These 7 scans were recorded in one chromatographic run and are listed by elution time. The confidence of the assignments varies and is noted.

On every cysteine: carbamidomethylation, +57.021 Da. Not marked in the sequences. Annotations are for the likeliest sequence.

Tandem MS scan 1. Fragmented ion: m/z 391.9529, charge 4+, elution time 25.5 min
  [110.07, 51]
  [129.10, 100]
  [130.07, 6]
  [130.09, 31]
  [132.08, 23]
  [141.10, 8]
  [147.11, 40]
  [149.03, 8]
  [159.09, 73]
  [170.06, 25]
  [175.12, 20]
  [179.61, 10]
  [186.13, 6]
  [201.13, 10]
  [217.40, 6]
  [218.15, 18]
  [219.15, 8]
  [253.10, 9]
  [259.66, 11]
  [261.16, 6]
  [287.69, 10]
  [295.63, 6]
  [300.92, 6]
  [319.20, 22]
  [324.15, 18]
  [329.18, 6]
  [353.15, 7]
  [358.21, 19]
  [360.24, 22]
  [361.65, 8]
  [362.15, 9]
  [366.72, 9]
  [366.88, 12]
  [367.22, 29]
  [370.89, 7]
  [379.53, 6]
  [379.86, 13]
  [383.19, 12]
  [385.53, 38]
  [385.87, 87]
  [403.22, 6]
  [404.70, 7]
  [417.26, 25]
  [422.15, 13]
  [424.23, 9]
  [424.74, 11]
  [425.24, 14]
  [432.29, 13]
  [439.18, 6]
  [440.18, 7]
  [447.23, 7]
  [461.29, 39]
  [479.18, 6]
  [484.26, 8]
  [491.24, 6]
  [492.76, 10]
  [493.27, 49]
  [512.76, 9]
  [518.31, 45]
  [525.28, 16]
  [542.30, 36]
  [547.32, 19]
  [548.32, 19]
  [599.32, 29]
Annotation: 110.07 (imm H); 129.10 (y1-H2O); 130.09 (y1-NH3); 147.11 (y1); 179.61 (y3++); 261.16 (y2); 358.21 (y3); 404.70 (b7++); 447.23 (y7++)
Shortlist:
1) NKDELAHNFHPNK isolated at M+1	very weak

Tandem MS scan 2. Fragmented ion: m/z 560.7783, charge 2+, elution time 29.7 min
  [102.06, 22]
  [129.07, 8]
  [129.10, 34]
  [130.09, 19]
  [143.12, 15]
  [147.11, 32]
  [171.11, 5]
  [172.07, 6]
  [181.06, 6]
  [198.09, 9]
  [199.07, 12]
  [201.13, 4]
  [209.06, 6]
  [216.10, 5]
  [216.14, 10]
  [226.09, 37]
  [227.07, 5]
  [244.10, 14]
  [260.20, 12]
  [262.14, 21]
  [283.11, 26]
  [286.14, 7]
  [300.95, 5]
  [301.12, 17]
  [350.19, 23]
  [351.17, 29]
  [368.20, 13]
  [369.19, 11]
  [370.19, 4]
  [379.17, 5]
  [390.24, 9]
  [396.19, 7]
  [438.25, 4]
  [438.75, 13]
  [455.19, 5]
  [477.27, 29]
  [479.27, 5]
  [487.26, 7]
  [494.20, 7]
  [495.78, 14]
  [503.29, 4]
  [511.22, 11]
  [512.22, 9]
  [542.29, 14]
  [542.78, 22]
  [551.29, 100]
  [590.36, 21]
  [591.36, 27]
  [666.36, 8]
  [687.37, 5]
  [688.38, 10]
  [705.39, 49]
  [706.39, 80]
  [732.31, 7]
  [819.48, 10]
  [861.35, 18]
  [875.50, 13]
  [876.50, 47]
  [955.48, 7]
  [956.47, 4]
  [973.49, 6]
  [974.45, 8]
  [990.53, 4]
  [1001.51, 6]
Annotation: 102.06 (imm E); 129.10 (y1-H2O); 130.09 (y1-NH3); 147.11 (y1); 198.09 (b2-H2O); 199.07 (b2-NH3); 216.10 (b2); 260.20 (y2); 455.19 (b4); 503.29 (y4); 666.36 (y5); 732.31 (b6); 861.35 (b7); 974.45 (b8)
Shortlist:
1) QSE(-h2o)QYNELK	very weak

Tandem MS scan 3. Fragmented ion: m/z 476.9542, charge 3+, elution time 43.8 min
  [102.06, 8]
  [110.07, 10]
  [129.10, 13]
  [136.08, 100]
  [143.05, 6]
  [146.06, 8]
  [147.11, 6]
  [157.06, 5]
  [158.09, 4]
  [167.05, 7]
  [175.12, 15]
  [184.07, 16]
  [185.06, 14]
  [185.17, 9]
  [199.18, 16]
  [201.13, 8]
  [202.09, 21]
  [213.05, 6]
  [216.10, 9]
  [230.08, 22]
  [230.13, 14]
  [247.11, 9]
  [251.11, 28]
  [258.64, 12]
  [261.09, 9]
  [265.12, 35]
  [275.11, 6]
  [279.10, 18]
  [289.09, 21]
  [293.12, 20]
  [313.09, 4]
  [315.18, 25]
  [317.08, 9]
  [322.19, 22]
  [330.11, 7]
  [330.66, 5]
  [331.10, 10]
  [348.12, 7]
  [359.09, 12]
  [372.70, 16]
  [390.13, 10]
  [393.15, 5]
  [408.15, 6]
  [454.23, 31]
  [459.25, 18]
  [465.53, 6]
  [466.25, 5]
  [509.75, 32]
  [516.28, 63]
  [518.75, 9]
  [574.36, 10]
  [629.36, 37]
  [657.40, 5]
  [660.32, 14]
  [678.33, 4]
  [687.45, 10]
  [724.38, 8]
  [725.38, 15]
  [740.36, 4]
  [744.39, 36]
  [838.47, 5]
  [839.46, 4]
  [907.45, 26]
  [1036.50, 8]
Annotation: 147.11 (y1); 216.10 (b2); 574.36 (y5); 687.45 (y6)
Shortlist:
1) TNLGQQVIAEVKK isolated at M+1	very weak

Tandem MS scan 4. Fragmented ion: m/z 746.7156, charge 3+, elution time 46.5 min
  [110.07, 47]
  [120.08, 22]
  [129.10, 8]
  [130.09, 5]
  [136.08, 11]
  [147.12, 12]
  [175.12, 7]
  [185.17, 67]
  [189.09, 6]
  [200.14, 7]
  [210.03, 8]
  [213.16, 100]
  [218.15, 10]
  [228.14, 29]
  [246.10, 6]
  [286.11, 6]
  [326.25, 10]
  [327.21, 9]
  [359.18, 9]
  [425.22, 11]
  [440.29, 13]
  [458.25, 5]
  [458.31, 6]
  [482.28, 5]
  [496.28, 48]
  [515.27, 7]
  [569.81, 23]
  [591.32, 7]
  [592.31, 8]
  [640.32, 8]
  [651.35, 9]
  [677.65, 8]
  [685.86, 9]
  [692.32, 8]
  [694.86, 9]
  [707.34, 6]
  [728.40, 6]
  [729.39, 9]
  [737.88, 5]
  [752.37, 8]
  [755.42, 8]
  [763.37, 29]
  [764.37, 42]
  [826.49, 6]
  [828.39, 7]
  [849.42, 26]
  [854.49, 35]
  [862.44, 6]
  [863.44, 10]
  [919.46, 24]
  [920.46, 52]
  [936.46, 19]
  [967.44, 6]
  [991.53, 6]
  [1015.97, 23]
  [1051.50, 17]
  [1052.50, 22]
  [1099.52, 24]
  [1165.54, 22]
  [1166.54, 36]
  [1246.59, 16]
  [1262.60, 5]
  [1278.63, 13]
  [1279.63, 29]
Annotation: 110.07 (imm H); 120.08 (imm F); 136.08 (imm Y); 175.12 (y1); 425.22 (y7++); 496.28 (b9++); 569.81 (b10++); 651.35 (b11++); 685.86 (b12-H2O++); 692.32 (y11++); 694.86 (b12++); 752.37 (y6); 755.42 (b7); 826.49 (a8); 849.42 (y7); 854.49 (b8); 936.46 (y8); 1099.52 (y9); 1246.59 (y10)
Shortlist:
1) RGVEIEAVHFYSPPYTSER isolated at M+1	strong
Theoretical neutral mass: 2236.0913 Da
Cleavages seen: 8 of 18
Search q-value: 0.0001

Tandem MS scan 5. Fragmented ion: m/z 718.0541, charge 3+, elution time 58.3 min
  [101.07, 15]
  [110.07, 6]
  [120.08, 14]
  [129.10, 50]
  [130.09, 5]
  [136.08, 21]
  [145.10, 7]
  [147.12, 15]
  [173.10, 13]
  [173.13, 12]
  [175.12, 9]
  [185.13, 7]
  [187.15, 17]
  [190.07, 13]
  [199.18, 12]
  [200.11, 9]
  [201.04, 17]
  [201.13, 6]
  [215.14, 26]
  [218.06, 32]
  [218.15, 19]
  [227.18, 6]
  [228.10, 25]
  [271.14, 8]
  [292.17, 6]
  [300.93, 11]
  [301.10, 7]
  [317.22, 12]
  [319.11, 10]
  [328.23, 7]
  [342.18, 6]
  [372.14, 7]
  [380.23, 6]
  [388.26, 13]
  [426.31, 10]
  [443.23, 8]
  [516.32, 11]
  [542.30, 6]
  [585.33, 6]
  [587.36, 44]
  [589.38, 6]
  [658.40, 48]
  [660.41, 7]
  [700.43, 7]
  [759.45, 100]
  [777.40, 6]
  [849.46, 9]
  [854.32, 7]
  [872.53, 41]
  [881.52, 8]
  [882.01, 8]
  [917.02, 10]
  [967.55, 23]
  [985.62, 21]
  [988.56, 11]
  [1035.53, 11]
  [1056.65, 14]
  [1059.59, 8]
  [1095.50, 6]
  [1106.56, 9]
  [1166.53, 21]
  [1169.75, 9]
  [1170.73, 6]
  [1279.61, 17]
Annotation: 101.07 (imm Q); 129.10 (y1-H2O); 130.09 (y1-NH3); 136.08 (imm Y); 145.10 (internal TA-CO); 147.12 (y1); 173.10 (internal TA); 185.13 (internal LA); 187.15 (internal IT-CO); 190.07 (a2); 199.18 (internal LI-CO); 200.11 (internal AQ); 201.13 (y2-NH3); 215.14 (internal IT); 218.06 (b2); 218.15 (y2); 227.18 (internal LI); 271.14 (internal AAQ); 292.17 (internal YK); 301.10 (b3-H2O); 317.22 (y3); 319.11 (b3); 328.23 (internal LIT); 342.18 (internal AAQA); 372.14 (b4-H2O); 380.23 (y8++); 388.26 (y4); 426.31 (internal KLAL); 516.32 (y5); 587.36 (y6); 658.40 (y7); 759.45 (y8); 854.32 (b8); 872.53 (y9); 917.02 (y18++); 967.55 (y19++); 985.62 (y10); 1056.65 (y11); 1095.50 (b10); 1166.53 (b11); 1169.75 (y12); 1279.61 (b12)
Shortlist:
1) GCTADDAYKLALITAAQAVAK isolated at M+1	very strong
Theoretical neutral mass: 2150.1042 Da
Cleavages seen: 15 of 20
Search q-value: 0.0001

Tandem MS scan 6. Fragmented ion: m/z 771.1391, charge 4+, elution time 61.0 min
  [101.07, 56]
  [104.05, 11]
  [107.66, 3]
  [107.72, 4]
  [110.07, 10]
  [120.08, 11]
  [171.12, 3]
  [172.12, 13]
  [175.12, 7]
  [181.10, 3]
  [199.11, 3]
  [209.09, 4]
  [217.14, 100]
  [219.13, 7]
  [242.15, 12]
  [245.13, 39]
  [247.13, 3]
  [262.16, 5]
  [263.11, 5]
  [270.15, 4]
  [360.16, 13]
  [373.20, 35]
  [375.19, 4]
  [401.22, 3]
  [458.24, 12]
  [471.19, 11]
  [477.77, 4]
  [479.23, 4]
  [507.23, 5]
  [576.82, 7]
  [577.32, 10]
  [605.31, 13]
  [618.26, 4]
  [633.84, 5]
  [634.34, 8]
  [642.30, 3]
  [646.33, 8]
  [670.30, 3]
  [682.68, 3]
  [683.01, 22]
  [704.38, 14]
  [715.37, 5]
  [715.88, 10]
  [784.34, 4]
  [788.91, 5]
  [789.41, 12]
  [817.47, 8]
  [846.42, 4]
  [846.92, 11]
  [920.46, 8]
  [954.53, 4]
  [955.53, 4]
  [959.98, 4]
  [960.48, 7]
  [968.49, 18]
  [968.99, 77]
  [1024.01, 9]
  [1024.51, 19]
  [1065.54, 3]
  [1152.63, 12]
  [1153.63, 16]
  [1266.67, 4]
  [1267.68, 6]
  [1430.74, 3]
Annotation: no assignments
Shortlist: not identified

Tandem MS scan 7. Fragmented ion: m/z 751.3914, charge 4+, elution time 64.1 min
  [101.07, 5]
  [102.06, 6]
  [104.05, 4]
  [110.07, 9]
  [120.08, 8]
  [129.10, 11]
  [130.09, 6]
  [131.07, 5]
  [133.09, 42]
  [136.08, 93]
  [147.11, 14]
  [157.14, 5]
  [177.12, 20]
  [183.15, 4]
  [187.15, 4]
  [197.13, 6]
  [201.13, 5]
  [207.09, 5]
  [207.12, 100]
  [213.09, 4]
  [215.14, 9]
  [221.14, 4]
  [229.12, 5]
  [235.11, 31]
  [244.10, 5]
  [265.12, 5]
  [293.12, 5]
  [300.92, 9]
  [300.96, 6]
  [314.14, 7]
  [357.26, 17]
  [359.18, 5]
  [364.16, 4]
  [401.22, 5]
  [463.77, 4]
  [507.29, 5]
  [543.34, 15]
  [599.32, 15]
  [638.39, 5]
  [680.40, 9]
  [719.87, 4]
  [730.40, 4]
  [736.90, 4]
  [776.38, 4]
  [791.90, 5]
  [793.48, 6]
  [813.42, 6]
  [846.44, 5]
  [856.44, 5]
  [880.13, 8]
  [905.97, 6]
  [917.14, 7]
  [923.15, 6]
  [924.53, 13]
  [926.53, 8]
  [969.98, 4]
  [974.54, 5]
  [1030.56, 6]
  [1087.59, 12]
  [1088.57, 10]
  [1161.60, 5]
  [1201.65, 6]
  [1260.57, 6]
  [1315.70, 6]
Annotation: 102.06 (imm E); 104.05 (imm M); 110.07 (imm H); 129.10 (y1-H2O); 130.09 (y1-NH3); 136.08 (imm Y); 147.11 (y1); 187.15 (internal TL-CO); 197.13 (internal TL-H2O); 201.13 (internal LD-CO); 207.12 (a2); 215.14 (internal TL); 229.12 (internal LD); 235.11 (b2); 244.10 (internal NE); 265.12 (internal YE-CO); 293.12 (internal YE); 357.26 (y3); 364.16 (b3); 543.34 (y4); 680.40 (y5); 793.48 (y6); 924.53 (y7); 974.54 (y15++); 1087.59 (y8); 1161.60 (y18++); 1315.70 (y10)
Shortlist:
1) AYETTLNEMKLDYLDLYMIHWPIK isolated at M+2	very strong
Theoretical neutral mass: 2999.4813 Da
Cleavages seen: 12 of 23
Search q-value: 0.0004

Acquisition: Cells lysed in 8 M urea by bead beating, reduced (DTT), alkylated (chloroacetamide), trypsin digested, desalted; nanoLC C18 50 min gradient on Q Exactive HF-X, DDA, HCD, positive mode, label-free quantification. Sample conditions: material: bacterial cells; medium: meat simulation medium; time: exponential growth phase. Digestion protease: trypsin. Data were collected with HCD fragmentation on Q Exactive HF-X.